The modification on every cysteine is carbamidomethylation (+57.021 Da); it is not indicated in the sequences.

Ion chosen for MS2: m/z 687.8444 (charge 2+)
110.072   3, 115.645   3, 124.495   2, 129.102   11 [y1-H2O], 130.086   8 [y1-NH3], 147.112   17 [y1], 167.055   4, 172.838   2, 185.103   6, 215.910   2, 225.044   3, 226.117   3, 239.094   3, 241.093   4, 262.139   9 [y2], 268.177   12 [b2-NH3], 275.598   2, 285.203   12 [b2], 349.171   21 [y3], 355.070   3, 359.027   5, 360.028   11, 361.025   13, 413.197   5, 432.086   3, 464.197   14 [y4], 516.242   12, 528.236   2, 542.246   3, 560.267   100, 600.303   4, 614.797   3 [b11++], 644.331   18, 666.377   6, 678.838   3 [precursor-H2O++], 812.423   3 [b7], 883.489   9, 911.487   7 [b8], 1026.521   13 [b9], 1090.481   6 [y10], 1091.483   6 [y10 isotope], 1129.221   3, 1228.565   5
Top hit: KRPPMAMVN[+0.9840]SDK (0.99)
Chemical formula: C57H99N17O18S2 | Calculated mass: 1373.6795 Da | Mass error: -3.8 ppm | Explained intensity: 38% | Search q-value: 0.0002 | Measured neutral mass: 1373.674 Da

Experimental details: Biological source: Nitrospira moscoviensis. Experimental condition: run type: fraction series; strain: M-1; genome: NZ_CP011801.1; material: cells; medium: NOB mineral salts medium with nitrite; setting: membrane bioreactor, steady state; extract: soluble protein fraction, high pH reversed-phase fractionated; fraction: high pH fraction 3. The peptides result from digestion with trypsin. Instrument: Q Exactive.